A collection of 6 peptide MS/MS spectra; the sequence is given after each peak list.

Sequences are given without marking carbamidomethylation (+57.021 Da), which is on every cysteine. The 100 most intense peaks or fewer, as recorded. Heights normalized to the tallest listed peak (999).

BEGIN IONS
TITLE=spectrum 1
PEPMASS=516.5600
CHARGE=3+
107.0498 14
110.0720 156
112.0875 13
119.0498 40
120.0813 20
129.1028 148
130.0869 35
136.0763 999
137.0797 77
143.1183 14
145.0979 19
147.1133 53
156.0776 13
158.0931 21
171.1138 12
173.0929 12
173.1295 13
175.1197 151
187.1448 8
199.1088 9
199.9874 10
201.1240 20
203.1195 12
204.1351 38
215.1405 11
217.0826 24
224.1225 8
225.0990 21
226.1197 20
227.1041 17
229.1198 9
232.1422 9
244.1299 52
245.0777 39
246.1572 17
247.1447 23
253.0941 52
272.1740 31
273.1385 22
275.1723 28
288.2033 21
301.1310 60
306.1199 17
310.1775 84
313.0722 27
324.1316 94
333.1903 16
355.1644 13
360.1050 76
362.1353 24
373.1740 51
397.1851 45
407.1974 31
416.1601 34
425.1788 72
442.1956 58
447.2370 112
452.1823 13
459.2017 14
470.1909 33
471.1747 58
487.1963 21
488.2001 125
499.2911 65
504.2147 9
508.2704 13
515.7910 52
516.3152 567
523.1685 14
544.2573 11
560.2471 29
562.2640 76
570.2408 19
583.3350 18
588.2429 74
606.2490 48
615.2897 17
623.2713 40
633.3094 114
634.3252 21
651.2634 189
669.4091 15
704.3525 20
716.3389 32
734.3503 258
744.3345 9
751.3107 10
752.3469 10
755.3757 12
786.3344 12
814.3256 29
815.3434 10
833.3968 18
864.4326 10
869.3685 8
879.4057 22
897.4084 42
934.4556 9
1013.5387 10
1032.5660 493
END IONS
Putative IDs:
- KDEDYYTADHYK, probability 99%
Molecular formula: C69H94N16O25
Precursor mass error: +0.4 ppm
Matched intensity: 57%
Species: Streptomyces rimosus
Fragment annotation:
Imm-H: 110.07
y(1)-H2O: 129.10
y(1)-NH3: 130.09
Imm-Y: 136.08
Imm-Y 13C: 137.08
internal-TA-CO: 145.10
y(1): 147.11
internal-TA: 173.09
internal-DE-CO: 217.08
y(3)++: 224.12
internal-DH-CO: 225.10
b(2)-H2O: 226.12
b(2)-NH3: 227.10
b(2): 244.13
internal-DE: 245.08
internal-DH: 253.09
internal-HY: 301.13
y(2): 310.18
internal-ADH: 324.13
b(3)-H2O: 355.16
internal-DED: 360.11
b(3): 373.17
internal-DHY: 416.16
internal-TADH: 425.18
y(3): 447.24
b(4)-H2O: 470.19
b(4)-NH3: 471.17
internal-ADHY: 487.20
b(4): 488.20
internal-DEDY: 523.17
y(4)-H2O: 544.26
y(4): 562.26
y(5)-H2O: 615.29
a(5): 623.27
b(5): 651.26
y(6)-H2O: 716.34
y(6): 734.35
a(6): 786.33
b(6): 814.33
y(7)-H2O: 879.41
y(7): 897.41

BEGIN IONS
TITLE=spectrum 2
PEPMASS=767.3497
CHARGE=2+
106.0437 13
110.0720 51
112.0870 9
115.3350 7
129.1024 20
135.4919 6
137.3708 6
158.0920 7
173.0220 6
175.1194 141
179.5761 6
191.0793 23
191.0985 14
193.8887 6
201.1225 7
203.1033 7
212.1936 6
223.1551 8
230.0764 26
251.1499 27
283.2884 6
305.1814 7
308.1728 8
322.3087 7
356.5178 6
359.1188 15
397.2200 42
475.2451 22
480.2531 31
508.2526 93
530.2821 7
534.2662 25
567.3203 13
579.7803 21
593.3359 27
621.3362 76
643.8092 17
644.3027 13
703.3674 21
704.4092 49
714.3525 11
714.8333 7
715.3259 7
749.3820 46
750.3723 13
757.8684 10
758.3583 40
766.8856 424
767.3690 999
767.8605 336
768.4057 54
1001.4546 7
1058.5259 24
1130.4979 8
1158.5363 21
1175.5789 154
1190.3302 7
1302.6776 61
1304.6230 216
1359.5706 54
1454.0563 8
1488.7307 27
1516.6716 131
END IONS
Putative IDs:
- NDEPETASRPFDR, probability 90%
Molecular formula: C63H96N20O25
Precursor mass error: -0.5 ppm
Matched intensity: 20%
Species: Streptomyces rimosus
Fragment annotation:
Imm-R-NH3: 112.09
y(1)-NH3: 158.09
y(1): 175.12
b(2): 230.08
b(3): 359.12
y(8)++: 475.25
y(4): 534.27
y(10)-NH3++: 579.78
y(11)-H2O++: 643.81
y(11)-NH3++: 644.30
y(10): 1175.58
y(11): 1304.62
b(12): 1359.57

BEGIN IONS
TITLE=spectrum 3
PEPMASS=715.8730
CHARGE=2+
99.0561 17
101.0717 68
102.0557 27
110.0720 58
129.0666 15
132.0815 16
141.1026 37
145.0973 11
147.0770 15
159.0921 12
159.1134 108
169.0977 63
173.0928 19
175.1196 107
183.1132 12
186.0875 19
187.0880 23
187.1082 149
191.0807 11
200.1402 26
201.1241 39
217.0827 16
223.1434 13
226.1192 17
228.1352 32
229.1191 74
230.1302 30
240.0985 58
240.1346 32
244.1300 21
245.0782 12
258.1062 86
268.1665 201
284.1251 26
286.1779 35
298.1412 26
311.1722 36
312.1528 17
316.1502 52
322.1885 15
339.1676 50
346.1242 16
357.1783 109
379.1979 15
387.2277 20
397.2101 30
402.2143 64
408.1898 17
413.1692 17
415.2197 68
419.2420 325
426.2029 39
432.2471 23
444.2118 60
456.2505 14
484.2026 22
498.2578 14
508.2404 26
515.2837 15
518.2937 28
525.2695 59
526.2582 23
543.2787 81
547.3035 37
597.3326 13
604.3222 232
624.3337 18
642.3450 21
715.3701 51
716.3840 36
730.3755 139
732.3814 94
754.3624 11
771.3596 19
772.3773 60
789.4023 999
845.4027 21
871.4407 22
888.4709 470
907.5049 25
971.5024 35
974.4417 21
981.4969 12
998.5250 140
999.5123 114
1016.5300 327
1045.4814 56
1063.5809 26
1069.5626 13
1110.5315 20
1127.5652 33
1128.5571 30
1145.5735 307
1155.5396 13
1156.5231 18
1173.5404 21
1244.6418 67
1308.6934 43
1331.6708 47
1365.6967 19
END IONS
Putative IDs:
- VSVEQVGQGQPFR, probability 99%
Molecular formula: C62H99N19O20
Precursor mass error: +0.0 ppm
Matched intensity: 75%
Species: Streptomyces rimosus
Fragment annotation:
Imm-Q: 101.07
Imm-E: 102.06
a(2): 159.11
b(2)-H2O: 169.10
y(1): 175.12
internal-GQ: 186.09
b(2): 187.11
internal-QV-CO: 200.14
internal-VE-CO: 201.12
internal-QP: 226.12
internal-QV: 228.14
internal-VE: 229.12
b(3)-H2O: 268.17
b(3): 286.18
internal-SVE-H2O: 298.14
internal-SVE: 316.15
y(2): 322.19
internal-VEQ-H2O: 339.17
internal-VEQ: 357.18
a(4): 387.23
b(4)-H2O: 397.21
y(3)-NH3: 402.21
b(4): 415.22
y(3): 419.24
internal-SVEQ: 444.21
a(5): 515.28
b(5)-H2O: 525.27
b(5): 543.28
y(4): 547.30
y(5): 604.32
b(6)-H2O: 624.33
b(6): 642.35
y(6): 732.38
y(7)-NH3: 772.38
y(7): 789.40
y(8)-NH3: 871.44
y(8): 888.47
y(9)-NH3: 999.51
y(9): 1016.53
y(10)-H2O: 1127.57
y(10): 1145.57
y(11): 1244.64
y(12): 1331.67

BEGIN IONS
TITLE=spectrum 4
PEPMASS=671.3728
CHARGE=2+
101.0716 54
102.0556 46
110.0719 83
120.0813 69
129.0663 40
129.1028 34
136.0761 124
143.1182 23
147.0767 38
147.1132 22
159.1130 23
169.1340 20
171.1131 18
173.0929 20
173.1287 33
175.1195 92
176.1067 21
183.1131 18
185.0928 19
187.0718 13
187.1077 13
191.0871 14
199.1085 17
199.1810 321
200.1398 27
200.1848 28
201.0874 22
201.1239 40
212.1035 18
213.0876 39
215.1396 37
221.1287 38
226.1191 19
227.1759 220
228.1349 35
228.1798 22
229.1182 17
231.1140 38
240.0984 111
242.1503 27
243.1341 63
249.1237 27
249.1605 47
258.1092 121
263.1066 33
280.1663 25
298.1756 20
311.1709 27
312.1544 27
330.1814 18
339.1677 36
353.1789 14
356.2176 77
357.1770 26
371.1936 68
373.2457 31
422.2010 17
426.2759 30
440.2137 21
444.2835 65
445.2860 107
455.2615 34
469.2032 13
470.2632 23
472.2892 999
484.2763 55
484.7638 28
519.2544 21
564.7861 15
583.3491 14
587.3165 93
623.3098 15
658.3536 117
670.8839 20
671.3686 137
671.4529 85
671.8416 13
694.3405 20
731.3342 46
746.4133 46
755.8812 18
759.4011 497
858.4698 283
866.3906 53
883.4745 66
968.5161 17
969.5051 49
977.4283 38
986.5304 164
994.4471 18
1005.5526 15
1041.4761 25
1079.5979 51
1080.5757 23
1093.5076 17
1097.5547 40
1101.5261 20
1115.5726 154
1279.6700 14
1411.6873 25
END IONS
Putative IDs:
- LLEQVTADPSLR, probability 99%
Molecular formula: C58H100N16O20
Precursor mass error: +0.8 ppm
Matched intensity: 67%
Fragment annotation:
Imm-Q: 101.07
Imm-E: 102.06
internal-TA: 173.09
internal-VT-CO: 173.13
y(1): 175.12
internal-VT-H2O: 183.11
internal-PS: 185.09
internal-AD: 187.07
a(2): 199.18
internal-QV-CO: 200.14
a(2) 13C: 200.18
internal-VT: 201.12
internal-DP: 213.09
internal-LE-CO: 215.14
b(2): 227.18
internal-QV: 228.13
b(2) 13C: 228.18
internal-EQ-H2O: 240.10
internal-LE: 243.13
internal-EQ: 258.11
internal-PSL-H2O: 280.17
internal-PSL: 298.18
internal-EQV-H2O: 339.17
b(3): 356.22
internal-EQV: 357.18
internal-LEQ: 371.19
y(4)-NH3: 455.26
internal-LEQV: 470.26
y(4): 472.29
b(4): 484.28
y(9)-H2O++: 484.76
b(5): 583.35
y(5): 587.32
y(6): 658.35
y(7): 759.40
y(8): 858.47
y(9)-H2O: 968.52
y(9)-NH3: 969.51
y(9): 986.53
y(10)-H2O: 1097.55
y(10): 1115.57

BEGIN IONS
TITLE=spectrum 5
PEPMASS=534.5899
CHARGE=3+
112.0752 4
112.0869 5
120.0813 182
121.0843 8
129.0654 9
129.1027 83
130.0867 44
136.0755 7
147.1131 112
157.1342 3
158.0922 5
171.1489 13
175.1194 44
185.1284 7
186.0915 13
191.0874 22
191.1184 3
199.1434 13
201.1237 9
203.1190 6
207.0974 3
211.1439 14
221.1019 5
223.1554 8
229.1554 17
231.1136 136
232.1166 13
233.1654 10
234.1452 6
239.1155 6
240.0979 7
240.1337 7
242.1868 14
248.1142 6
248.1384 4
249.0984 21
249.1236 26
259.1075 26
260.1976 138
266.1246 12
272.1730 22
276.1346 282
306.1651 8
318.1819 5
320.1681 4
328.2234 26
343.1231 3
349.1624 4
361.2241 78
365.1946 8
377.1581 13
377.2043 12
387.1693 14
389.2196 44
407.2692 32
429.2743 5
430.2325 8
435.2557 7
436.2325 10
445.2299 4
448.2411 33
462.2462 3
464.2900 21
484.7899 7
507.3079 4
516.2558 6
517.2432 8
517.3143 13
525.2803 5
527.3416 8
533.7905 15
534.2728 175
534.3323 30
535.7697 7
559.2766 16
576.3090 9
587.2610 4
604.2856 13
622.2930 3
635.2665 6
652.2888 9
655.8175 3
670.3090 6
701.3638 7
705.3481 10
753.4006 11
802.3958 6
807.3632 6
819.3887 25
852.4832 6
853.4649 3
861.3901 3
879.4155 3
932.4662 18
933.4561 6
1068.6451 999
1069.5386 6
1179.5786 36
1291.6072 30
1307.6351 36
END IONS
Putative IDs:
- EFQQHLNEQATEK, probability 99%
Molecular formula: C68H104N20O25
Precursor mass error: -0.2 ppm
Matched intensity: 22%
Species: Streptomyces rimosus
Fragment annotation:
Imm-F: 120.08
Imm-F 13C: 121.08
y(1)-H2O: 129.10
y(1)-NH3: 130.09
y(1): 147.11
a(2): 249.12
b(2)-H2O: 259.11
internal-HLN: 365.19
y(3): 377.20
b(3)-H2O: 387.17
y(4)-H2O: 430.23
y(4): 448.24
y(5)-NH3: 559.28
b(10)-H2O++: 604.29
b(5)-H2O: 652.29
y(6): 705.35
y(7): 819.39
b(7)-H2O: 879.42
y(8): 932.47
y(9): 1069.54
y(10)-H2O: 1179.58
y(11)-H2O: 1307.64

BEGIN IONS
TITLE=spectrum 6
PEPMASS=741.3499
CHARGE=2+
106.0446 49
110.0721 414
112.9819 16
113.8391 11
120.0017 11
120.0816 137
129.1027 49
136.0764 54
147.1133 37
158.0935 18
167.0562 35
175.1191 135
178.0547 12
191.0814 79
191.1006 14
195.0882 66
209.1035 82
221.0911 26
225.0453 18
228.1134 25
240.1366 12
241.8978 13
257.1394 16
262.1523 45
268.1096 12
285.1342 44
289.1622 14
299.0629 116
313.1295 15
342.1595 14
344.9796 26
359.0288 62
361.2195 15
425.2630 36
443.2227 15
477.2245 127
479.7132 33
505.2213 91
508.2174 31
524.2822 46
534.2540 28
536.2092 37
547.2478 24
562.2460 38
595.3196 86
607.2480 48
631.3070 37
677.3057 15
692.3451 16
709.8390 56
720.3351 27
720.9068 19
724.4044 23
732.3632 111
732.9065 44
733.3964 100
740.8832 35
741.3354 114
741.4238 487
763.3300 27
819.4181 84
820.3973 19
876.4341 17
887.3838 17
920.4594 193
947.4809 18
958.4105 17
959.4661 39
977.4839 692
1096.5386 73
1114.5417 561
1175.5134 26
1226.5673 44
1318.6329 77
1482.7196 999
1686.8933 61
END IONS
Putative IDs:
- YGFHGTSHAYVSR, probability 99%
Molecular formula: C67H92N20O19
Precursor mass error: +0.3 ppm
Matched intensity: 51%
Species: Streptomyces rimosus
Fragment annotation:
Imm-H: 110.07
Imm-F: 120.08
Imm-Y: 136.08
y(1)-NH3: 158.09
y(1): 175.12
internal-HG: 195.09
internal-HA: 209.10
b(2): 221.09
internal-FH-CO: 257.14
y(2): 262.15
internal-FH: 285.13
internal-GFH: 342.16
y(3): 361.22
a(4): 477.22
b(9)++: 479.71
b(4): 505.22
y(4): 524.28
b(5): 562.25
y(5): 595.32
y(11)++: 631.31
y(7): 819.42
b(8): 887.38
y(8): 920.46
b(9): 958.41
y(9)-H2O: 959.47
y(9): 977.48
y(10)-H2O: 1096.54
y(10): 1114.54
y(12): 1318.63

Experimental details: The biological source of the sample is Streptomyces rimosus subsp. rimosus. The digestion used trypsin. For these measurements the instrument was Q Exactive HF. These are deconvoluted peaks, so an ion of higher charge, the precursor included, can appear at its 1+ m/z.